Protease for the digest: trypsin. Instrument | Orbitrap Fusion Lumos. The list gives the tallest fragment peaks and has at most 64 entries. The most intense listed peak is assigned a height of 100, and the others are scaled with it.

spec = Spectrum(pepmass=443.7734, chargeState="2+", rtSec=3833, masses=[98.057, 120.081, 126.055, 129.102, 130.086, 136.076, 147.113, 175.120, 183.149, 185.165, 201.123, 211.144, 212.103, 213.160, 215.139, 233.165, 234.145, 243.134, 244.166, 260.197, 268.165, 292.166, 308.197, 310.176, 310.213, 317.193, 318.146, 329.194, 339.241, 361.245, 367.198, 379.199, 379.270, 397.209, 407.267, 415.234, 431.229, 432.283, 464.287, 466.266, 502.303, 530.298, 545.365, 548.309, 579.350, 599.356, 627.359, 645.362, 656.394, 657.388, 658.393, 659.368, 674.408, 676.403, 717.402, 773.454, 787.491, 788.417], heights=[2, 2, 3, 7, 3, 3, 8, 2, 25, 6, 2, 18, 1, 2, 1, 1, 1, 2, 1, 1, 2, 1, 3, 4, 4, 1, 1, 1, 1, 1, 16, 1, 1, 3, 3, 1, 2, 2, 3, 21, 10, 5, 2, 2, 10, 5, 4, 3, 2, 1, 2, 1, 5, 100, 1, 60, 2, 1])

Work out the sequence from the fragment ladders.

The precursor has m/z 443.7734 and charge 2+, which gives a neutral mass of 885.532 Da.

y-ion ladder, read starting at the C-terminus, from H2O plus a proton (19.018):
y1 147.113: +128.095 = K
y2 310.176: +163.063 = Y
y3 367.198: +57.022 = G
y4 466.266: +99.068 = V
y5 579.350: +113.084 = L/I
y6 676.403: +97.053 = P
y7 773.454: +97.051 = P
Last y ion to MH+: 113.09 = L/I

The b series is read from the N-terminus and starts from a proton (1.007):
b2 211.144: +210.137 = maybe L/I + P; order not shown
b3 308.197: +97.053 = P

Matched to LPPLVGYK, 885.532 Da calc. Caveat: nothing in these steps tells L from I.

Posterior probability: 99%
Peak annotations: y1 at 147.113, y2 at 310.176, y3 at 367.198, y4 at 466.266, y5 at 579.350, y6 at 676.403, y7 at 773.454, b2 at 211.144, b3 at 308.197, y1-H2O at 129.102, y1-NH3 at 130.086, y2-H2O at 292.166, a2 at 183.149, int(LV-CO) at 185.165, int(LV) at 213.160, int(PLV) at 310.213, int(PPLV) at 407.267, int(PPLVG) at 464.287, int(PLVGY) at 530.298, Y immonium at 136.076